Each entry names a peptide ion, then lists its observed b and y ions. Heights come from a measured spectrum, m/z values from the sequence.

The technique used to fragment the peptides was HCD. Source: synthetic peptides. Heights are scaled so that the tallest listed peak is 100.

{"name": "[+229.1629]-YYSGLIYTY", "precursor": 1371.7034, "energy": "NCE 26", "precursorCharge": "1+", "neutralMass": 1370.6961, "Mz": [926.5185, 813.4344, 1089.5818, 1190.6295, 700.3503, 556.2969, 643.3289, 393.2336, 979.4771], "rel": [100.00, 68.02, 56.98, 35.01, 15.00, 14.00, 13.00, 10.00, 2.00], "annotation": ["b6+", "b5+", "b7+", "b8+", "b4+", "b2+", "b3+", "b1+", "y8+"]}

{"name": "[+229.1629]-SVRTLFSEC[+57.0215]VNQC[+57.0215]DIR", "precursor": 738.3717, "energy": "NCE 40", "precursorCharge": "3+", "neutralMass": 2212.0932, "Mz": [288.2030, 175.1190, 655.3422, 575.3269, 805.3621, 761.8979, 1064.4612, 704.8765, 1280.5358, 904.4305, 963.4560, 1149.6465, 317.2022, 286.6895, 416.2707, 467.2896, 510.8056, 563.2606, 1193.5038, 1427.6042, 403.2299, 825.9272, 1309.6772, 337.2133, 572.3718, 786.5035, 933.5719, 1019.9980, 1522.7886, 1540.6882, 393.7554, 673.4194], "rel": [100.00, 42.99, 25.00, 17.00, 14.00, 12.00, 10.00, 8.00, 8.00, 7.00, 7.00, 7.00, 6.00, 5.00, 4.00, 4.00, 4.00, 4.00, 4.00, 4.00, 3.00, 3.00, 3.00, 2.00, 2.00, 2.00, 2.00, 2.00, 2.00, 2.00, 1.00, 1.00], "annotation": ["y2+", "y1+", "b9++", "b8++", "y6+", "b11++", "y8+", "b10++", "y10+", "y7+", "b14++", "b8+", "b1+", "b3++", "b2+", "b6++", "b7++", "y4+", "y9+", "y11+", "y3+", "b12++", "b9+", "b4++", "b3+", "b5+", "b6+", "b15++", "b11+", "y12+", "b5++", "b4+"]}

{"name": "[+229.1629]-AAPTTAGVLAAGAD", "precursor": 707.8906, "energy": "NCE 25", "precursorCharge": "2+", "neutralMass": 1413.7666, "Mz": [898.5195, 799.4511, 1011.6036, 1082.6407, 333.1405, 404.1776, 205.0819, 262.1034, 517.2617, 742.4297, 372.2444, 570.3448, 671.3926, 1153.6779, 134.0448], "rel": [100.00, 72.02, 56.01, 43.99, 36.01, 36.01, 16.00, 16.00, 16.00, 16.00, 12.00, 12.00, 12.00, 12.00, 4.00], "annotation": ["b8+", "b7+", "b9+", "b10+", "y4+", "y5+", "y2+", "y3+", "y6+", "b6+", "b2+", "b4+", "b5+", "b11+", "y1+"]}

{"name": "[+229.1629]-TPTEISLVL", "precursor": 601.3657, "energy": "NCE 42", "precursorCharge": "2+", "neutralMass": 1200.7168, "Mz": [658.3609, 858.4770, 331.2179, 771.4450, 529.3184, 231.1703, 132.1019, 971.5611], "rel": [100.00, 49.00, 33.01, 26.00, 18.99, 13.00, 4.00, 4.00], "annotation": ["b4+", "b6+", "b1+", "b5+", "b3+", "y2+", "y1+", "b7+"]}

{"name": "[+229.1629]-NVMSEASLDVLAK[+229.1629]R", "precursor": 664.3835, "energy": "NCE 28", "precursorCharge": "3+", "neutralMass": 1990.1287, "Mz": [408.2869, 601.3770, 175.1190, 1176.5768, 344.2131, 909.0158, 443.2816, 709.4142, 774.9345, 824.4687, 574.3220, 790.3967, 358.7527, 661.3541, 266.6920, 302.2106, 465.8003, 565.8584, 603.4139, 716.4980, 861.4338, 948.4658], "rel": [100.00, 14.00, 12.00, 12.00, 8.00, 8.00, 7.00, 6.00, 6.00, 6.00, 5.00, 5.00, 4.00, 3.00, 2.00, 2.00, 2.00, 2.00, 2.00, 2.00, 2.00, 2.00], "annotation": ["y5++", "y9++", "y1+", "b9+", "b1+", "b13++", "b2+", "y11++", "y12++", "y13++", "b3+", "b5+", "y4++", "b4+", "y2++", "y3++", "y6++", "y8++", "y3+", "y4+", "b6+", "b7+"]}

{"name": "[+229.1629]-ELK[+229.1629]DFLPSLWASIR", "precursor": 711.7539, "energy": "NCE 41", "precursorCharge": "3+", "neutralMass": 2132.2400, "Mz": [472.7945, 929.5203, 546.3287, 602.8707, 175.1190, 359.2128, 694.9131, 472.2969, 1189.6729, 632.3515, 832.4676, 751.4551, 446.2722, 944.5817, 1042.6044, 745.4355, 375.2350, 415.2810, 651.3971, 888.0245, 1091.6501, 1304.6997, 288.2030, 831.4825, 980.0714, 1204.7341, 844.4948, 829.5547, 880.0134], "rel": [100.00, 41.99, 36.01, 31.01, 29.00, 20.00, 18.99, 15.00, 15.00, 10.00, 10.00, 8.00, 7.00, 7.00, 6.00, 5.00, 4.00, 4.00, 4.00, 4.00, 4.00, 4.00, 3.00, 3.00, 3.00, 3.00, 2.00, 1.00, 1.00], "annotation": ["b4++", "y8+", "b5++", "b6++", "y1+", "b1+", "b8++", "b2+", "y10+", "y5+", "y7+", "b9++", "y4+", "b4+", "y9+", "y6+", "y3+", "b3++", "b7++", "y13++", "b5+", "y11+", "y2+", "y12++", "b13++", "b6+", "b10++", "b3+", "b11++"]}